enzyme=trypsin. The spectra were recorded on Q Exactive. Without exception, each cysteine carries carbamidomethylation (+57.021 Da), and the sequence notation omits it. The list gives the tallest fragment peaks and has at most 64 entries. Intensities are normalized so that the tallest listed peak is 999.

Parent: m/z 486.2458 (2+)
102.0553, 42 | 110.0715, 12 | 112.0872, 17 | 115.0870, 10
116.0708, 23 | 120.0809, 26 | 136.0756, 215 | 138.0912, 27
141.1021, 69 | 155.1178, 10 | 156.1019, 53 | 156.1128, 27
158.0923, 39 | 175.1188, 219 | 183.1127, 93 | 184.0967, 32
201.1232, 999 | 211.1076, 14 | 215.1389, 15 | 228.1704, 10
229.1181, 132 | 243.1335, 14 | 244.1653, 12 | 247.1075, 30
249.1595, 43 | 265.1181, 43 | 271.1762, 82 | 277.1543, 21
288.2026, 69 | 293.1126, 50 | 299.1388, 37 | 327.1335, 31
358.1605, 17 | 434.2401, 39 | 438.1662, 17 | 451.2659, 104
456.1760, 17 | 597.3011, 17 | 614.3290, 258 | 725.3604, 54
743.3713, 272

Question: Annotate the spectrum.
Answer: 175.1188 y1 +R; 288.2026 y2 +L; 451.2659 y3 +Y; 614.3290 y4 +Y; 743.3713 y5 +E; 229.1181 b2 +DL; 358.1605 b3 +E; 158.0923 y1-NH3; 271.1762 y2-NH3; 434.2401 y3-NH3; 597.3011 y4-NH3; 725.3604 y5-H2O; 211.1076 b2-H2O; 201.1232 a2; 215.1389 internal LE-CO; 243.1335 internal LE; 249.1595 internal YL-CO; 265.1181 internal EY-CO; 277.1543 internal YL; 293.1126 internal EY; 299.1388 internal YY-CO; 327.1335 internal YY; 438.1662 internal EYY-H2O; 456.1760 internal EYY; 102.0553 E immonium; 112.0872 R-NH3 immonium; 136.0756 Y immonium

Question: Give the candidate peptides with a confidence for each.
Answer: DLEYYLR
Chance of being right: 99%
Alternative assignments: n/a

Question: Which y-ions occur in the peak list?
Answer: y1, y2, y3, y4 and y5.

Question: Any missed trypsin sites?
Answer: There are none.

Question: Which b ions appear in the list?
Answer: b2 and b3.

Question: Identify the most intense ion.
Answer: At m/z 201.1232: a2, corresponding to the first 2 residues (DL), charge 1+, minus CO.